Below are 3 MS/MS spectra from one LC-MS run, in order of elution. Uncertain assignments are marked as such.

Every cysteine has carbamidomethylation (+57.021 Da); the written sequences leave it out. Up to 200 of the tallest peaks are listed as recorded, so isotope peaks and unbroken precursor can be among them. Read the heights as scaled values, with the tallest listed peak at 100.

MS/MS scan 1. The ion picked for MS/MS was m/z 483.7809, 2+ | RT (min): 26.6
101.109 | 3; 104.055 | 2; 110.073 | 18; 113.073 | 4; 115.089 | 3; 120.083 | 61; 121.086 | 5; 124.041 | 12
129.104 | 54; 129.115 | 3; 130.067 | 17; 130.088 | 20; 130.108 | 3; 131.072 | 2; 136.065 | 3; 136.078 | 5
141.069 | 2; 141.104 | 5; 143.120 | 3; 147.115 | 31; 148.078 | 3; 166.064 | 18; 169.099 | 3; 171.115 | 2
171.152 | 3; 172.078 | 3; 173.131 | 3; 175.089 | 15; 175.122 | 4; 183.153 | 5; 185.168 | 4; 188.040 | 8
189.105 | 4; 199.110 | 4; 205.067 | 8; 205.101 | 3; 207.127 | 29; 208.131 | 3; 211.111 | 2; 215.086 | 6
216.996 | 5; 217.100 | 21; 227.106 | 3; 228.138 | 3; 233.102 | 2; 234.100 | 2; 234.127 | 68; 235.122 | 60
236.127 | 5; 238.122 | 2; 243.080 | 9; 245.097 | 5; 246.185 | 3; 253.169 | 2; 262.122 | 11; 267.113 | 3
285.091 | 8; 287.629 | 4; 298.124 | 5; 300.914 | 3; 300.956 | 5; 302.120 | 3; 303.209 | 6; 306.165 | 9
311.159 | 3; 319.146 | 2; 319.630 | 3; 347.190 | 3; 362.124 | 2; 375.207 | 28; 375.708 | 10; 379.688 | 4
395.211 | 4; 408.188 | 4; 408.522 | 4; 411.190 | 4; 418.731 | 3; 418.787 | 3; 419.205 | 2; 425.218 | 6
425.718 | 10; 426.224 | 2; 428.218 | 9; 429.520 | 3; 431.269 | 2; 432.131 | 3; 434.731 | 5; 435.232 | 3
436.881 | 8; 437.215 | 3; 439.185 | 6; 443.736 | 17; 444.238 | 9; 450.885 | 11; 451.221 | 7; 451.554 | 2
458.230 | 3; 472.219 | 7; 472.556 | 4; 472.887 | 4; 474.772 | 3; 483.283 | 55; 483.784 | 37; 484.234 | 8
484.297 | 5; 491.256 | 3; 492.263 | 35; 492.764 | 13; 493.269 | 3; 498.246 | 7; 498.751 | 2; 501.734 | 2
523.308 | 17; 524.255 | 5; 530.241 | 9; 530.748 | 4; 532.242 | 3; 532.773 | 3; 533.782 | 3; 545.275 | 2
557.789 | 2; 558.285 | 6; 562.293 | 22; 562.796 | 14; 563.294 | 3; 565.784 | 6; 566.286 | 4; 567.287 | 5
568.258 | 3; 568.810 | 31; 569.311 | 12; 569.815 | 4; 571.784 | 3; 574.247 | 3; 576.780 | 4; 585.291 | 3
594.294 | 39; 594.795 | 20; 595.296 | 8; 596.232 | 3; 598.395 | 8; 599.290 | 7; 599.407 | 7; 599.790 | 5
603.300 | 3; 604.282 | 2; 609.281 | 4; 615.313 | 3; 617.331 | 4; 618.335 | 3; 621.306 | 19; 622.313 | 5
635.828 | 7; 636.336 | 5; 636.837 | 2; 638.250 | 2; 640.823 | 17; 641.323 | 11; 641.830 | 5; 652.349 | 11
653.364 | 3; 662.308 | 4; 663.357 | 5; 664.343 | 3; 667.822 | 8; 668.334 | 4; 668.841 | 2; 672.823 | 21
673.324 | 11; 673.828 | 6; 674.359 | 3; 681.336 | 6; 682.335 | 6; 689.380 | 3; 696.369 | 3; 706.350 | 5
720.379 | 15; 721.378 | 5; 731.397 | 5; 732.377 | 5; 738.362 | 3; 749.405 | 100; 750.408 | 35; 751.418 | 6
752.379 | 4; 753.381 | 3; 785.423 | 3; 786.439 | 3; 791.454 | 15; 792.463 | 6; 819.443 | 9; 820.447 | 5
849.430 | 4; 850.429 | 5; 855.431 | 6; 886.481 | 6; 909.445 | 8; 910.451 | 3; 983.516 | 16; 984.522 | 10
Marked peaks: no assignments
Proposed peptides: none found

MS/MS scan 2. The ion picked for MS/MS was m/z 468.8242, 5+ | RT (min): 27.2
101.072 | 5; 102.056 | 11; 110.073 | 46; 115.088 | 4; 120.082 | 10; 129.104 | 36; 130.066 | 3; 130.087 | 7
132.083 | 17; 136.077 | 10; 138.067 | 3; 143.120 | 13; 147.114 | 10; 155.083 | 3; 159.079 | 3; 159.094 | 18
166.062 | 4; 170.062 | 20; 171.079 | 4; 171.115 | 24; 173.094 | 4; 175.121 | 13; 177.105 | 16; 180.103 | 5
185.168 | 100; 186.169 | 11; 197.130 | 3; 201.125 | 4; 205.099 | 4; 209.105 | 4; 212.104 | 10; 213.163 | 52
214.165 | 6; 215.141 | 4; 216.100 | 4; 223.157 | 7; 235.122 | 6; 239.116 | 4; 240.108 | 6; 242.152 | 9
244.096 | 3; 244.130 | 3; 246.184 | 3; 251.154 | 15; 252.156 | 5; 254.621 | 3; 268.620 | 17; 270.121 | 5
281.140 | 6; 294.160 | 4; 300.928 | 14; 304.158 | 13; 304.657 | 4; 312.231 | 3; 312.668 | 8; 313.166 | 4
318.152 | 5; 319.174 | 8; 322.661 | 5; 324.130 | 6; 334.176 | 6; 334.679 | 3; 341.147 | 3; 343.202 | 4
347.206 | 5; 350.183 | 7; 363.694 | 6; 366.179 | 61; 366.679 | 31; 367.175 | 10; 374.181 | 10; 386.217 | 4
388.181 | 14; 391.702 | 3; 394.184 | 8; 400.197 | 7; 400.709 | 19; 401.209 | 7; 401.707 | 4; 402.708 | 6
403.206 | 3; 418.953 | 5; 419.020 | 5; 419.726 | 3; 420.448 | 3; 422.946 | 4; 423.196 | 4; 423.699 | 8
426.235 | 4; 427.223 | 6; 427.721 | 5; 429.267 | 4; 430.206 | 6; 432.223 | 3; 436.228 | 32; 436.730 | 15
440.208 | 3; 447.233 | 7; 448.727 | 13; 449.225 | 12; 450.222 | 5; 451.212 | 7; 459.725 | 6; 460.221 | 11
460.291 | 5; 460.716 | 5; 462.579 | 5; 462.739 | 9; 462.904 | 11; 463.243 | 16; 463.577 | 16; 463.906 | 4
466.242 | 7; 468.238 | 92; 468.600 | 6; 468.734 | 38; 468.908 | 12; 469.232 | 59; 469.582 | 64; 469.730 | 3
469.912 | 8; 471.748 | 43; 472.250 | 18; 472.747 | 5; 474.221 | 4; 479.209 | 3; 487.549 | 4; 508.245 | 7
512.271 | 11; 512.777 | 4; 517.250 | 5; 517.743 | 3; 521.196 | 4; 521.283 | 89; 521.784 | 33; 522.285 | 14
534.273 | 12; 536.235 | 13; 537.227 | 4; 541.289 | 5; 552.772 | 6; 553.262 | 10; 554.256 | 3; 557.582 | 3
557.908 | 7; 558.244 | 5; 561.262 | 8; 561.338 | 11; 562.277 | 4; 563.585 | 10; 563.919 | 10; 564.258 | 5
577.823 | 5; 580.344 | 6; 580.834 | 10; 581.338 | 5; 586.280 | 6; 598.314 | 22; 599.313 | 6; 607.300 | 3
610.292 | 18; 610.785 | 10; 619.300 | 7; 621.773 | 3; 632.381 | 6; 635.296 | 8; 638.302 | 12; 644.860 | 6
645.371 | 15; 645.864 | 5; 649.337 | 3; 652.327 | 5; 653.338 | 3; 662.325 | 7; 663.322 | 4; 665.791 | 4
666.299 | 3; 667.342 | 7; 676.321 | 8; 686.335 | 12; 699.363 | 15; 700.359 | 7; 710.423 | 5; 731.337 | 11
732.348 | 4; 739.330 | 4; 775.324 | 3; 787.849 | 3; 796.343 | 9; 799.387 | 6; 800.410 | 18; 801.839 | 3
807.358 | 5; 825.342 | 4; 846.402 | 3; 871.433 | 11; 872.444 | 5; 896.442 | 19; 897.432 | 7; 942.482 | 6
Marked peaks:
b7-H2O^2 366.179
imm H 110.073
b7-H2O^2 iso1 366.679
y8 896.442
imm W 159.094
y11^2 610.292
y1 175.121
y8^2 448.727
y8^2 iso1 449.225
y5 534.273
imm E 102.056
y15^3 iso1 563.919
y15^3 563.585
int(ATHG) 367.175
b5 553.262
y14^2 796.343
b10^2 561.262
y3 319.174
b8-NH3^2 423.699
y4 447.233
y7^2 400.197
y9-H2O^2 508.245
y6 662.325
y7 799.387
y10^2 552.772
int(N(+0.98)AH) 324.130
y4-NH3 430.206
imm Q 101.072
b6 652.327
y9^2 517.250
y15^3 iso2 564.258
y6-H2O^2 322.661
y13^2 739.330
y6 iso1 663.322
int(HGV) 294.160
y12-H2O^2 665.791
y12-H2O^2 iso1 666.299
y8-NH3^2 440.208
b8^2 432.223
b8-NH3 846.402
int(PNE) 341.147
y14-NH3^2 787.849
Proposed peptides:
#1 WATHGVPNEEN(+0.98)AHPHQSQSGR | 0.90
#2 WATHGVPN(+0.98)EENAHPHQSQSGR | 0.05

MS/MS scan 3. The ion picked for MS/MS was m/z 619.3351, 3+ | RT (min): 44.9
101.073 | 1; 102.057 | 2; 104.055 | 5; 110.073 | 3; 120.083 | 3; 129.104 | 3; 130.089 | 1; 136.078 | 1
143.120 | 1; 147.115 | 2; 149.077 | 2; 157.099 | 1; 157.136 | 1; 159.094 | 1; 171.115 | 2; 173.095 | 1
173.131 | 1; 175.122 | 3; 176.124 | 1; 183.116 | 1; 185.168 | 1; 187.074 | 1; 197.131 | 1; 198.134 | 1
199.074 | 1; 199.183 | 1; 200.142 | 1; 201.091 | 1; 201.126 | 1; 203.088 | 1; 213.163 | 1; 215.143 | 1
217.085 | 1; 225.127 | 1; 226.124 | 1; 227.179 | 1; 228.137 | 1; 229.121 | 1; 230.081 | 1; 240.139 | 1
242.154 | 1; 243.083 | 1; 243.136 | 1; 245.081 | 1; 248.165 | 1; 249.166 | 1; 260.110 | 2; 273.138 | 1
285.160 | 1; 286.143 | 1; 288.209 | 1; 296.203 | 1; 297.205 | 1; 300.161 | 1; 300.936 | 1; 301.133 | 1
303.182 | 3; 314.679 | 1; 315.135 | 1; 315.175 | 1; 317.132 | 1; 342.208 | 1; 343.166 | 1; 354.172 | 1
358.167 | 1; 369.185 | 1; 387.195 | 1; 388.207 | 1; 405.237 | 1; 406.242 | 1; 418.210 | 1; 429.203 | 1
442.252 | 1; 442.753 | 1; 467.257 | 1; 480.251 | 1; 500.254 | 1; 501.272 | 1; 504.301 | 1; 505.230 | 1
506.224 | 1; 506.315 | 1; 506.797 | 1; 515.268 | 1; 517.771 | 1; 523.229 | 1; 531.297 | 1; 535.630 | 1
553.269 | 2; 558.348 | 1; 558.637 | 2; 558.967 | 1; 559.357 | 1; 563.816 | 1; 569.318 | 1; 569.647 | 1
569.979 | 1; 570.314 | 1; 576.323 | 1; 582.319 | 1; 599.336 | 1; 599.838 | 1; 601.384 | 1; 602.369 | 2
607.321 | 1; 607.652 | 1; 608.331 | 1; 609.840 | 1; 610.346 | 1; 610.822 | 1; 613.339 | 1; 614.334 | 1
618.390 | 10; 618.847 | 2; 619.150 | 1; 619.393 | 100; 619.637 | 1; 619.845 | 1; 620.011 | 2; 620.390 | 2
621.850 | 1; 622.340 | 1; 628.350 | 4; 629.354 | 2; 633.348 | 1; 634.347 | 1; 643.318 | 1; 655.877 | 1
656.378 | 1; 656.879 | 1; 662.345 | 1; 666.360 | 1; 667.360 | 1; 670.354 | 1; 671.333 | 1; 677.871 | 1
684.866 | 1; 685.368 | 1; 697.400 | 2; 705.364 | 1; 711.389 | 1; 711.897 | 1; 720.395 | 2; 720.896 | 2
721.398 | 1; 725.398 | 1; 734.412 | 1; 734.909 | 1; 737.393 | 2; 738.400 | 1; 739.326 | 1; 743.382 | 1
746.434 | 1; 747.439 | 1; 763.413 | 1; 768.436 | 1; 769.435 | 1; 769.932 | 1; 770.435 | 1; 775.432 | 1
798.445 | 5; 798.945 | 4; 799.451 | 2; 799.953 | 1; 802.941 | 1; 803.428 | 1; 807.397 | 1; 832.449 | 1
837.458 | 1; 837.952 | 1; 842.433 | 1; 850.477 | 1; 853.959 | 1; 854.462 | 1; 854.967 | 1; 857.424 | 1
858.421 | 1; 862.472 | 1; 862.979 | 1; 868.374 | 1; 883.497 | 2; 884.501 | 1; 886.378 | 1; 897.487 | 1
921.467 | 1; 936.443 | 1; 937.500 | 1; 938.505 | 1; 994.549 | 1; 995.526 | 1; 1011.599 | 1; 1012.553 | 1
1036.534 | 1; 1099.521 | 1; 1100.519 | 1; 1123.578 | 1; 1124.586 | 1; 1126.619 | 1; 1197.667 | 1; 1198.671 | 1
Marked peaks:
y14^2 798.445
imm M 104.055
y14^2 iso1 798.945
y1 175.122
imm H 110.073
b2 260.110
y7 883.497
y14^2 iso2 799.451
y12^2 720.395
y12^2 iso1 720.896
imm E 102.057
y6 746.434
y15-NH3^2 853.959
y7^2 442.252
y5 633.348
y15-NH3^2 iso1 854.462
b3 317.132
y11^2 655.877
int(GVE) 286.143
b2-NH3 243.083
y10^2 599.336
int(EIAD) 429.203
y11^2 iso1 656.378
y8 1011.599
y12-H2O^2 711.389
y6 iso1 747.439
y9 1126.619
y10^2 iso1 599.838
int(IAD) 300.161
y10 1197.667
y3 405.237
y3-NH3 388.207
y1 iso1 176.124
y7 iso1 884.501
int(VEI) 342.208
int(QGV) 285.160
y12^2 iso2 721.398
y15^2 862.472
imm Q 101.073
y4 504.301
y12-H2O^2 iso1 711.897
y15-NH3^2 iso2 854.967
y5 iso1 634.347
y14^2 iso3 799.953
y15^2 iso1 862.979
y10 iso1 1198.671
y11^2 iso2 656.879
y9^2 563.816
y7^2 iso1 442.753
Proposed peptides:
#1 MQGVEIADKHIEVMVR at M+1 | 0.99

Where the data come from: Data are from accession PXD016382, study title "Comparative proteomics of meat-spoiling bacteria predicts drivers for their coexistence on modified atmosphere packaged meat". Sample details: material: bacterial cells; medium: meat simulation medium; time: exponential growth phase. The proteins underwent trypsin digestion. Spectra were recorded on Q Exactive HF-X using HCD fragmentation.